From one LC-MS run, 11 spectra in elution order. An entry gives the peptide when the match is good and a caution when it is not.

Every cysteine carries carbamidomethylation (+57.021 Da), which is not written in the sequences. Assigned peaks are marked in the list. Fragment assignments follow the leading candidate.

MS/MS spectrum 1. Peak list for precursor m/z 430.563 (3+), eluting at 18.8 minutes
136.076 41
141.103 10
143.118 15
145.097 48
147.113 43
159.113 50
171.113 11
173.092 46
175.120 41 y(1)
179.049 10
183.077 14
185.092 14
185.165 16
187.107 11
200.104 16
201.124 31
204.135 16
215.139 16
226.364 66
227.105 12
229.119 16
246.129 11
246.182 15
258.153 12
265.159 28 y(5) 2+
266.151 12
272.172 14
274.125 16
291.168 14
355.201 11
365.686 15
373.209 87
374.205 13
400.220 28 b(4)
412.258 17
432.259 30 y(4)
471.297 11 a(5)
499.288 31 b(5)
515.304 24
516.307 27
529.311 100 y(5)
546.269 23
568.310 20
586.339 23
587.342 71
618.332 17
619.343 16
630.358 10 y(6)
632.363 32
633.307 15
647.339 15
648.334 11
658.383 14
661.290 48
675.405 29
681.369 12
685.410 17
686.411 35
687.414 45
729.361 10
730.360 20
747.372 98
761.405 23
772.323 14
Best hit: KGDVVCTPSGIR selected as M+1 0.99

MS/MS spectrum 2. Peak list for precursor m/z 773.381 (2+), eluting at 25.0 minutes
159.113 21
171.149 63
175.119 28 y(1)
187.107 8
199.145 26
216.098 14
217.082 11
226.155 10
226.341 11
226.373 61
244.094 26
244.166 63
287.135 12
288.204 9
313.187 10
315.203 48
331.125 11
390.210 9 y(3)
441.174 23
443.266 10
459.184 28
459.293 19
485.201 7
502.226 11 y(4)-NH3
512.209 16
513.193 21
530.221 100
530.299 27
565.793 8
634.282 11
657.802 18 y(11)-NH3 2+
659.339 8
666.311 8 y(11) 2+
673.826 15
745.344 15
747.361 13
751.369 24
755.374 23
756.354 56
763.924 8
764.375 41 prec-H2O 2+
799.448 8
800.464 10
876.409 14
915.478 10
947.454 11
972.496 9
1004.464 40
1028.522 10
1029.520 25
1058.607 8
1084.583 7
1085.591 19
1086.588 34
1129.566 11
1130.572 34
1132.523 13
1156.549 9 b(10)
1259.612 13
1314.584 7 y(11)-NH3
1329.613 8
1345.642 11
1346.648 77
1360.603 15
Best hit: LTPVRDEESESQR 0.25

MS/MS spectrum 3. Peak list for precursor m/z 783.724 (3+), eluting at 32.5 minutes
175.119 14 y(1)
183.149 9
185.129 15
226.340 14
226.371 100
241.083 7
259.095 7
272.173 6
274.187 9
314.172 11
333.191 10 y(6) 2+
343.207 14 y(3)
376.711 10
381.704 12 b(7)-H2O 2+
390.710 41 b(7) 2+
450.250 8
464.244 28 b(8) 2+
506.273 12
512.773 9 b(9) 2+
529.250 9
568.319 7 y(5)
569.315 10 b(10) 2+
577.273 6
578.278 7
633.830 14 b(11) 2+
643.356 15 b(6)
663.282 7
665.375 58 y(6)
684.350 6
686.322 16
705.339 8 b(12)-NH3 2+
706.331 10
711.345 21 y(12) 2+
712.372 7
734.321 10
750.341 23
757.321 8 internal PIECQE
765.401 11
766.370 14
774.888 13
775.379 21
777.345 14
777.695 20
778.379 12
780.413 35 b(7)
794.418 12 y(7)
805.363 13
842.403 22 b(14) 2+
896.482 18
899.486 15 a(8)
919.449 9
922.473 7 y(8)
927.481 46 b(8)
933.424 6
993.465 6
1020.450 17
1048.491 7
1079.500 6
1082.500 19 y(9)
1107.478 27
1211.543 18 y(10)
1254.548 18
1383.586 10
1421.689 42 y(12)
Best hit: RANTLSHFPIECQEPPQPAR selected as M+1 0.99

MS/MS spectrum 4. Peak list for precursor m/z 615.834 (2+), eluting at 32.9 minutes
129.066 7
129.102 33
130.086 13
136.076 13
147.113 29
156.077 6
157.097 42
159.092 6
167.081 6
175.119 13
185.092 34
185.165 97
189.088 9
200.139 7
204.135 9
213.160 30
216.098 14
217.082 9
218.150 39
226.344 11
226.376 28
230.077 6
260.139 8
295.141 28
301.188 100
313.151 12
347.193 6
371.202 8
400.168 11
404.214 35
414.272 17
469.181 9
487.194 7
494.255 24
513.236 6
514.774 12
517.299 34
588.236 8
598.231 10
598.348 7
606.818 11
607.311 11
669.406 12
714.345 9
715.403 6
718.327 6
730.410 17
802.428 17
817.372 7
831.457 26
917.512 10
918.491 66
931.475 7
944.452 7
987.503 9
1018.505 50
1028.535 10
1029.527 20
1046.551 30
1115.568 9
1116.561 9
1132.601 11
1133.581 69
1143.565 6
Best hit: unassigned

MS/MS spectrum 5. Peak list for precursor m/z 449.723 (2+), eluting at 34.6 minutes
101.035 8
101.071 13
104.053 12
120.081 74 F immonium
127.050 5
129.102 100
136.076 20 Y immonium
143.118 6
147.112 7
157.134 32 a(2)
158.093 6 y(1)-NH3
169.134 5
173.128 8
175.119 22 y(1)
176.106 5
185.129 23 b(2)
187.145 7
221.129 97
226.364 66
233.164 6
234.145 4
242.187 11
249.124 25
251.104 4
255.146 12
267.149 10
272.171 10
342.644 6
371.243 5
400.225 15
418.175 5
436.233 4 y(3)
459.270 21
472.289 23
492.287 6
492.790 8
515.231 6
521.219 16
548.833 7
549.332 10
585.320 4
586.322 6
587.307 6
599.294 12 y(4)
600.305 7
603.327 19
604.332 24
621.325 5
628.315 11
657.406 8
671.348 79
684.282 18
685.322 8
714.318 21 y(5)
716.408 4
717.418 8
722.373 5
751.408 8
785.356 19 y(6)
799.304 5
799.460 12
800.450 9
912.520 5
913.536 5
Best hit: LADYFNR 0.90

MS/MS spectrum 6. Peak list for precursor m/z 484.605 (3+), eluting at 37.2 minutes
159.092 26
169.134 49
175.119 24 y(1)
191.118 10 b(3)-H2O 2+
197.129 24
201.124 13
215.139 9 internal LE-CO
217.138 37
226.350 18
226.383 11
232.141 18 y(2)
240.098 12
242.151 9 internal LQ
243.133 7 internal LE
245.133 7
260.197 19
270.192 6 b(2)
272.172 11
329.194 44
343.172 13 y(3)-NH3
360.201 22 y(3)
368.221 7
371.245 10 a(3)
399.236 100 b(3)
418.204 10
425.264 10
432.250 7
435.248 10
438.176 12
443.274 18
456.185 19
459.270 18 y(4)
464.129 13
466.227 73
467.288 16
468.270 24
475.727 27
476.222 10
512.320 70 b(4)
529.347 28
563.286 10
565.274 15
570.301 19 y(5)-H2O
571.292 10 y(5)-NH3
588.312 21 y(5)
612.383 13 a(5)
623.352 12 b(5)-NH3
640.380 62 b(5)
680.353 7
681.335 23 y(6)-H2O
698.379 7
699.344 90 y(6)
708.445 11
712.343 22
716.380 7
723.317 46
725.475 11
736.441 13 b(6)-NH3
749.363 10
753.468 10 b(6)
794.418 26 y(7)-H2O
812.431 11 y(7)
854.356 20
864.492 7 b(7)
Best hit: RLELQLQ(-17.03)EVQGR 0.75

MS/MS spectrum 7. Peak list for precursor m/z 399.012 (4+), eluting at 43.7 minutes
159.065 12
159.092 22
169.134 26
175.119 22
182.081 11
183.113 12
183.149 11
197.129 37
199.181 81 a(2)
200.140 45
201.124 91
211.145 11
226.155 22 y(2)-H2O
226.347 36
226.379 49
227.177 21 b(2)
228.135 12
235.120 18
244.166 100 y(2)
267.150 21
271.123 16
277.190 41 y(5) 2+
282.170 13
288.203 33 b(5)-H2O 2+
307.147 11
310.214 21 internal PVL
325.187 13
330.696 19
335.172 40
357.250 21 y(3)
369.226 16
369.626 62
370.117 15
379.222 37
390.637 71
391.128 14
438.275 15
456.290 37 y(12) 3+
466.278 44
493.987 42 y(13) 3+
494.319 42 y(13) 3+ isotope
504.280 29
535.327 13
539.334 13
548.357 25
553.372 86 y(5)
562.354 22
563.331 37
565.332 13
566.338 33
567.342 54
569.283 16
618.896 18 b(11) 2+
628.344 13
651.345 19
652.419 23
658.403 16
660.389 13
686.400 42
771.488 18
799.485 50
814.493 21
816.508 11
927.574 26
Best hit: ILIRPTAFKPVLPK 0.60

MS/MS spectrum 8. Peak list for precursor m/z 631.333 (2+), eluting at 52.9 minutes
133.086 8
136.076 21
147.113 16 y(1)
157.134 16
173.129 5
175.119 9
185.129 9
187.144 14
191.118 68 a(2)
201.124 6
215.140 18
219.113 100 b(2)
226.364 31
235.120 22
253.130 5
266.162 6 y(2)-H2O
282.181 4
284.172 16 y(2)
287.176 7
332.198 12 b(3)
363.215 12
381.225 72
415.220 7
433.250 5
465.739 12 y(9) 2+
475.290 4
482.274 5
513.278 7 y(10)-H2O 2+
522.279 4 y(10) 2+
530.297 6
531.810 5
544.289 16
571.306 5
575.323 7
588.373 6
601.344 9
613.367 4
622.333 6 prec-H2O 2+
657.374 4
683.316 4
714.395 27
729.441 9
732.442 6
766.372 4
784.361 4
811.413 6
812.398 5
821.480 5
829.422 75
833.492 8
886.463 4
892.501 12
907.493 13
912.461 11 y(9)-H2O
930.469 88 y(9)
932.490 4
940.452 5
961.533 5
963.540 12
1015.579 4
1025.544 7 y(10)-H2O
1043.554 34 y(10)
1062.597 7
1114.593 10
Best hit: AFISSSTLNGHK 0.20; alternatively EAVVAMIGSVER selected as M+1 0.10

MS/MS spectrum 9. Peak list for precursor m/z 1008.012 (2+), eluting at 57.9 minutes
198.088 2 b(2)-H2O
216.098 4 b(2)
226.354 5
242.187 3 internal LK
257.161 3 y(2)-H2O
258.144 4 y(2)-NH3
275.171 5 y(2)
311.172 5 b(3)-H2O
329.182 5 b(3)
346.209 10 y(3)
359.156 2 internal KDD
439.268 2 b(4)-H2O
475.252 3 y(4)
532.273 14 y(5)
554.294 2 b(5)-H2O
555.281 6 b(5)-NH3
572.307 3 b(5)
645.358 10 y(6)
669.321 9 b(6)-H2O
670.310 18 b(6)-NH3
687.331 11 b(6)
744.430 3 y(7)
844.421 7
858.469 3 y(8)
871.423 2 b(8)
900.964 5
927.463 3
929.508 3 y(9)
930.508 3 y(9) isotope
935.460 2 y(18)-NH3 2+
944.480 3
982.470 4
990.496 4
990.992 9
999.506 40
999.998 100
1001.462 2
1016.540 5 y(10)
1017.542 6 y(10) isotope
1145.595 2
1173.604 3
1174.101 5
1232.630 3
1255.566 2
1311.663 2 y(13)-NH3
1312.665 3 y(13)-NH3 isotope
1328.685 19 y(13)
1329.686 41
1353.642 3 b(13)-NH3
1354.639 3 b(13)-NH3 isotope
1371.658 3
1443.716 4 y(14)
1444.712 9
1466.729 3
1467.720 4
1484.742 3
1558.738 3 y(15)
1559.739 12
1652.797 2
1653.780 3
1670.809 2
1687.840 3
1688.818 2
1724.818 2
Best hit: QSLKDDPSQSANVLGEAQK 0.99

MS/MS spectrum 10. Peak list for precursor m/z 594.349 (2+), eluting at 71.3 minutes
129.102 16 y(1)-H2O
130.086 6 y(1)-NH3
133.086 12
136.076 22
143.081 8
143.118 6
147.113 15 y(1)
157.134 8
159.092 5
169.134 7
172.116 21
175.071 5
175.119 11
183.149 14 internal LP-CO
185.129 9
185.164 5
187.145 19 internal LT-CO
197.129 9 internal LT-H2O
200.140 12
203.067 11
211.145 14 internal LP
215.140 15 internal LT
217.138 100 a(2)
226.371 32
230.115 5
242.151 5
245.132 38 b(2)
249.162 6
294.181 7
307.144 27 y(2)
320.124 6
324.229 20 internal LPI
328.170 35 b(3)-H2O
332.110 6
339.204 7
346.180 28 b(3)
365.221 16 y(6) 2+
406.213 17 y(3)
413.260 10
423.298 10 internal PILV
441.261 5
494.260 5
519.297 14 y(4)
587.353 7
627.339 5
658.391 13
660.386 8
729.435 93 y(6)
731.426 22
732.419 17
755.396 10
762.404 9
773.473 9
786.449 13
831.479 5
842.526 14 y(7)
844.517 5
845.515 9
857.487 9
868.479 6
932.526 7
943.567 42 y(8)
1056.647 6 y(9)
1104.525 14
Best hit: MLTLPILVCK 0.99

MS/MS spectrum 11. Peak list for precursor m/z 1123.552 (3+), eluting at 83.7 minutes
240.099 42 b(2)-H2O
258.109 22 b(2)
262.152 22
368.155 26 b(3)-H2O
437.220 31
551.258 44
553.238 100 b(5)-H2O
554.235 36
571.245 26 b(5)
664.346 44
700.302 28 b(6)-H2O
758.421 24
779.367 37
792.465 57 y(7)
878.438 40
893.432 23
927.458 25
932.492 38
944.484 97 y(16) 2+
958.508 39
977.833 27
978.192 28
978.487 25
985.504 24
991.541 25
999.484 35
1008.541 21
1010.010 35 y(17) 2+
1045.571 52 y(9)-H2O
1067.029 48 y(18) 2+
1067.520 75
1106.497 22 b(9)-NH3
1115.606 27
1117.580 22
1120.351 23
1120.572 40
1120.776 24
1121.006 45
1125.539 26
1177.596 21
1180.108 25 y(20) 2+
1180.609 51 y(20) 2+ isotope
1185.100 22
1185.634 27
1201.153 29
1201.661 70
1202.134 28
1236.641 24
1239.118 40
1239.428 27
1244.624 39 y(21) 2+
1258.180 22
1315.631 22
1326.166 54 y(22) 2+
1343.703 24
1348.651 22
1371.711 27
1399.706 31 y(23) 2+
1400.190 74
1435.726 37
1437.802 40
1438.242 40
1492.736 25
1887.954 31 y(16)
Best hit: EQQNAFYEILNMPNLNEEQRN(+0.98)GFIQSLK 0.75; alternatively EQQNAFYEILNMPN(+0.98)LNEEQRNGFIQSLK 0.05; alternatively EQQNAFYEILNMPNLN(+0.98)EEQRNGFIQSLK 0.05

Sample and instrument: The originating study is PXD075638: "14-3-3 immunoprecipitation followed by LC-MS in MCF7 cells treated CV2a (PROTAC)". The origin of the sample is Homo sapiens. The sample: strain: MCF7; material: cells; extract: pan-14-3-3 immunoprecipitation. The digesting enzyme was trypsin. The spectra come from Orbitrap Exploris 480, and fragmentation was by HCD.